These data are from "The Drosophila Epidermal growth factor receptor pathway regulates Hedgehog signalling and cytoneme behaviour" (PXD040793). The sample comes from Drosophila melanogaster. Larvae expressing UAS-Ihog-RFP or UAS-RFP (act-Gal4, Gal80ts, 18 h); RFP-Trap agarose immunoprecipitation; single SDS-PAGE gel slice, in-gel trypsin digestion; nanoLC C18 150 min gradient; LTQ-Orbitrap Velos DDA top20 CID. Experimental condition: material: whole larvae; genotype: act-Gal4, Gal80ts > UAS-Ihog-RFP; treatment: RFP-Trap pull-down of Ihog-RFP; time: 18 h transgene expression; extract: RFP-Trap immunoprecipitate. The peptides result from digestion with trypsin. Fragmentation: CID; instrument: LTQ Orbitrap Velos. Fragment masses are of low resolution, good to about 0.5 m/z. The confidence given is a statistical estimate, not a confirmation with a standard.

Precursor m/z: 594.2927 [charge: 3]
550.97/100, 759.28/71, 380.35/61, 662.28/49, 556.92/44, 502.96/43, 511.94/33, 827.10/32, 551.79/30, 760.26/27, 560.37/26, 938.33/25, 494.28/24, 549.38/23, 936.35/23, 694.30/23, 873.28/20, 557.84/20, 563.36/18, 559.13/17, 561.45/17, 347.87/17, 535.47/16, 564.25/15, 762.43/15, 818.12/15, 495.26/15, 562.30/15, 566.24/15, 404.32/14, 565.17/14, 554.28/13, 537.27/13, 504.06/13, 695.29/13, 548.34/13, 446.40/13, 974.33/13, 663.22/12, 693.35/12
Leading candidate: KEAEVHLTNPPTEC(cam)R
Probability: 99%
Monoisotopic mass: 1779.8574 Da; Precursor error: -0.6 ppm; Share of listed intensity explained: 44%; Backbone bonds with an ion: 8 of 14; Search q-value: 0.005; Measured neutral mass: 1779.856 Da
Ions assigned:
565.17,y(4)
662.28,y(5)
759.28,y(6)
380.35,y(6)(2+)
873.28,y(7)
974.33,y(8)
762.43,y(13)(2+)
827.10,y(14)(2+)
694.30,b(6)
347.87,b(6)(2+)
404.32,b(7)(2+)
511.94,b(9)(2+)
560.37,b(10)(2+)
663.22,y(5) iso1
695.29,b(6) iso1
760.26,y(6) iso1